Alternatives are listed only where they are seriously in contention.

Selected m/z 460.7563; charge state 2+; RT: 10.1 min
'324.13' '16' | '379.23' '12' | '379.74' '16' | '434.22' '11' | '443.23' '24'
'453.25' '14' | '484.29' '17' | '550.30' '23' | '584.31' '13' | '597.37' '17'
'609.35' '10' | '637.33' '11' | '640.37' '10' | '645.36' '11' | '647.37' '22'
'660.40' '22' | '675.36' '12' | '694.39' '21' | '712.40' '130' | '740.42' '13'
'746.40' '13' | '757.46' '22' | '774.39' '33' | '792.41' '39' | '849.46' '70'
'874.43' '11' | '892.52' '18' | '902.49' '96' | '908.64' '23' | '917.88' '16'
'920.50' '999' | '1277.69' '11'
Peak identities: 484.29 is y4; 597.37 is y5; 712.40 is y6; 849.46 is y7; 324.13 is b3; 550.30 is b5; 637.33 is b6; 774.39 is b7; 694.39 is y6-H2O; 746.40 is a7; 920.50 is p
Peptide matches:
#1 AHDILSHK (0.99)
PTMs: none; Molecular formula: C40H65N13O12; Theoretical neutral mass: 919.4876 Da; Error: +11.4 ppm; Intensity explained: 76%; Bonds covered: 7 of 7; From protein: Battenin (CLN3, Q13286); Location: 59-66; Protein's organism: Homo sapiens; Measured neutral mass: 919.498 Da

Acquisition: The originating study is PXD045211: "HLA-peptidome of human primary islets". Derived from Homo sapiens. The sample: material: pancreatic islets; clinical group: non-diabetic donor; treatment: none (untreated); extract: HLA class I-bound peptides (W6/32 immunoprecipitation). Digestion enzyme: none used. The experiment used timsTOF SCP as its mass spectrometer.